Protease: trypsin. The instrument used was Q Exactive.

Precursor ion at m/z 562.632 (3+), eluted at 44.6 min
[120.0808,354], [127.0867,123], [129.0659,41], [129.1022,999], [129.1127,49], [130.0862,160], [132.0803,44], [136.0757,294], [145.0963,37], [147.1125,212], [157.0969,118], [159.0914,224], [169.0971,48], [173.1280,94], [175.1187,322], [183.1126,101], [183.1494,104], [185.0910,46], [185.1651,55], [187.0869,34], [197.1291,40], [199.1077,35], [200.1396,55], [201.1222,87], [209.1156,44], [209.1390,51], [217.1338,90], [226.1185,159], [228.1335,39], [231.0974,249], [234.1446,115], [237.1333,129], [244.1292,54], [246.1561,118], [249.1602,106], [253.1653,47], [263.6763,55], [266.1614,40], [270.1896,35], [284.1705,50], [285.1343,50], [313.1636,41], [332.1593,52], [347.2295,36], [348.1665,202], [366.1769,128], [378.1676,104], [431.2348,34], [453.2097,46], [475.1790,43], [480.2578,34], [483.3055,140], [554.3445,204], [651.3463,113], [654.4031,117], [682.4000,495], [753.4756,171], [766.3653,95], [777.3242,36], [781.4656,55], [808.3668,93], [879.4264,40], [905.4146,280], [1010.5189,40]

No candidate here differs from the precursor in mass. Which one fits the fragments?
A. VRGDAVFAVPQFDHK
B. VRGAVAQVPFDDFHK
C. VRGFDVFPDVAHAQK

Option: B; peptide: VRGAVAQVPFDDFHK.

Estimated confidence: secure, 99%
Peak identities: 147.1125 [y1], 284.1705 [y2], 431.2348 [y3], 808.3668 [y6], 905.4146 [y7], 453.2097 [y7++], 483.3055 [b5], 554.3445 [b6], 682.4000 [b7], 781.4656 [b8], 129.1022 [y1-H2O], 130.0862 [y1-NH3], 266.1614 [y2-H2O], 120.0808 [b2-NH3++], 654.4031 [a7], 753.4756 [a8], 228.1335 [GAV internal], 475.1790 [PFDD internal], 129.1127 [R immonium]